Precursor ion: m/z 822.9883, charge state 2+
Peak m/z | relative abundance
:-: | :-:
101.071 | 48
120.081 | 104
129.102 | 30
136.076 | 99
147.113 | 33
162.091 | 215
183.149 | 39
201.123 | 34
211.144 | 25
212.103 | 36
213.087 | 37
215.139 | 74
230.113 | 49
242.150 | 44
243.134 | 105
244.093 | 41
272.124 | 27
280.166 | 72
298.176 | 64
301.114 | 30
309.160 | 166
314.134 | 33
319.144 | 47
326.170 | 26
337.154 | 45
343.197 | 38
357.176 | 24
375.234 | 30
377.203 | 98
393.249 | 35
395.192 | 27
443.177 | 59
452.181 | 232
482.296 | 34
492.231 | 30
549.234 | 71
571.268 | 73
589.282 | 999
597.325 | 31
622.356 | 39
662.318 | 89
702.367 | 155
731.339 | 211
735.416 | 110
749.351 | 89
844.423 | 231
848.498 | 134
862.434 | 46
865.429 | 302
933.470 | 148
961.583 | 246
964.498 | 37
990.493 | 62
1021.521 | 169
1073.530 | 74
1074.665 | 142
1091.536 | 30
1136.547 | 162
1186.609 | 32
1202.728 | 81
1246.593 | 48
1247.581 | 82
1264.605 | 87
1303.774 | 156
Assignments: y8 = 961.58, y11 = 1303.77, y9 = 1074.67, y7 = 848.50, y6 = 735.42, b2 = 243.13, F immonium = 120.08, y10 = 1202.73, a2 = 215.14, Q immonium = 101.07, y3 = 375.23
First choice: ELVTQILINFVSLR (prob. 0.99)
Formula: C76H129N19O21 | Calculated mass: 1643.9610 Da | Mass error: +0.6 ppm | Matched intensity: 20% | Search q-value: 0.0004 | Observed mass: 1643.962 Da | Order taken from the database: E1-L2, N9-V11, S12-R14

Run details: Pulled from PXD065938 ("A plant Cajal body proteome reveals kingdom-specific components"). Material from Nicotiana benthamiana was analysed. Experimental condition: material: leaf nuclear fractions and isolated Cajal bodies; extract: fluorescence-activated sorted nuclei and particles, crosslink reversed; method: label-free, Orbitrap Exploris 480, top20 HCD; pooled peak list. Digestion: trypsin. These are deconvoluted peaks, so an ion of higher charge, the precursor included, can appear at its 1+ m/z.